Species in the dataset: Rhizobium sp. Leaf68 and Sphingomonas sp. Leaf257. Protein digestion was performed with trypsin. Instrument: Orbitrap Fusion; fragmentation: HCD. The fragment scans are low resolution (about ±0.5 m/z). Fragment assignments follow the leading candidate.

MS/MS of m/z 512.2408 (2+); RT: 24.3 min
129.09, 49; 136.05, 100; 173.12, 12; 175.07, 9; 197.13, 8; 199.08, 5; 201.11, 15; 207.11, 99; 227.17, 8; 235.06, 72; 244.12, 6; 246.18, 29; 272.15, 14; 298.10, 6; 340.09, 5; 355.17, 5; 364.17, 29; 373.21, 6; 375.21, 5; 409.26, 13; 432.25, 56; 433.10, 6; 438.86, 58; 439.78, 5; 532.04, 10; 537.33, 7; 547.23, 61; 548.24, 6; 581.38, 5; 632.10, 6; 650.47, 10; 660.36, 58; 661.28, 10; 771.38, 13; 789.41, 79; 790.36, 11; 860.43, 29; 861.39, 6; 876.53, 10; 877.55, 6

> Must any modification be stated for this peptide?
Modifications to report: none.

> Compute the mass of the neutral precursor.
A neutral mass of 1022.467 Da follows from (m/z − 1.00728) × 2.

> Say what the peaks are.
[(175.07, "y1"), (246.18, "y2"), (375.21, "y3"), (432.25, "y4"), (547.23, "y5"), (660.36, "y6"), (789.41, "y7"), (860.43, "y8"), (235.06, "b2"), (364.17, "b3"), (771.38, "y7-H2O"), (207.11, "a2"), (433.10, "y4 13C"), (548.24, "y5 13C"), (661.28, "y6 13C"), (790.36, "y7 13C"), (861.39, "y8 13C")]

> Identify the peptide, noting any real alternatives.
- YAELDGEAR: 99%

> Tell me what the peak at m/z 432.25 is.
m/z 432.25 = y4; the last 4 residues (GEAR), charge 1+.